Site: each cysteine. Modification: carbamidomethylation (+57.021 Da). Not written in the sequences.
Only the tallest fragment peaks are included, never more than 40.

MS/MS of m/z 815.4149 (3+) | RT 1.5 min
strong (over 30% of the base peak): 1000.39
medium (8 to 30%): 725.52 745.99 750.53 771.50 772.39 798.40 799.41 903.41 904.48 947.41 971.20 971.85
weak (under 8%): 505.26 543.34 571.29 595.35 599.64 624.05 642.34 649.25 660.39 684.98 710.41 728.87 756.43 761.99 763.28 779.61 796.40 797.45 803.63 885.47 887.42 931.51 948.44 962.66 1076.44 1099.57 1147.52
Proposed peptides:
* LLM(+15.99)EETGIPVVVAEDP(+15.99)LTCVAR [0.30]
* none of these [0.70]
Precursor neutral mass: 2443.223 Da
Labelled peaks: [(505.26, "y4"), (624.05, "y11 2+"), (684.98, "b13 2+"), (771.50, "y14 2+"), (772.39, "b7-H2O"), (798.40, "b15-H2O 2+ or b15-NH3 2+"), (885.47, "b8-H2O"), (903.41, "b8"), (904.48, "b8 M+1"), (947.41, "y8"), (948.44, "y8 M+1"), (971.85, "y18 2+"), (1000.39, "b9"), (1076.44, "y9"), (1099.57, "b10"), (1147.52, "y10")]

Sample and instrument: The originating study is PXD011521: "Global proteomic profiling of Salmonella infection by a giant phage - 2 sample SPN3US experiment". Enzyme used for proteolysis: trypsin. Instrument of acquisition: LTQ Orbitrap Velos. Expect fragment mass errors of up to 0.5 m/z.